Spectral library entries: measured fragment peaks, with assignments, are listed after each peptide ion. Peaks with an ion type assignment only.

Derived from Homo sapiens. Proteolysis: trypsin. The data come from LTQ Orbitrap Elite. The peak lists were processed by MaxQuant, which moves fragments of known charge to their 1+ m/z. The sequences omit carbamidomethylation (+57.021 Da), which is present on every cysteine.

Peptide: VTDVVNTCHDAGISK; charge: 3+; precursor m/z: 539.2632
110.07 159 Imm-H
173.13 462 a2
201.12 322 b2
234.14 284 y2
316.15 206 b3
494.73 151 y9(2+)
551.75 312 y10(2+)
650.82 196 y12(2+)
699.33 149 y13-H2O(2+)
758.86 377 y14(2+)
1201.57 559 y11
1415.65 999 y13
Assignment confidence: 99%

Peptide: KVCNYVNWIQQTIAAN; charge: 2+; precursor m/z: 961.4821
133.06 535 y1
159.09 220 Imm-W
204.10 171 y2
257.12 172 y3-H2O
275.14 201 y3
764.38 429 b6
878.42 534 b7
1064.50 743 b8
1177.58 999 b9
1305.64 618 b10
1433.71 265 b11
1516.73 964 b12-H2O
1534.75 682 b12
1629.81 169 b13-H2O
1647.85 179 b13
Assignment confidence: 90%
Could also be: KVNCYVNWIQQTIAAN (10%)

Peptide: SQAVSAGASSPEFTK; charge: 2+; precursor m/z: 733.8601
216.10 678 b2
258.15 61 internal-AVS
287.14 999 b3
358.21 93 a4
386.20 166 b4
621.32 207 y5
708.36 100 y6
795.38 235 y7
866.43 82 y8
923.45 392 y9
994.48 323 y10
1081.52 983 y11
1180.59 253 y12
1251.63 294 y13
Assignment confidence: 99%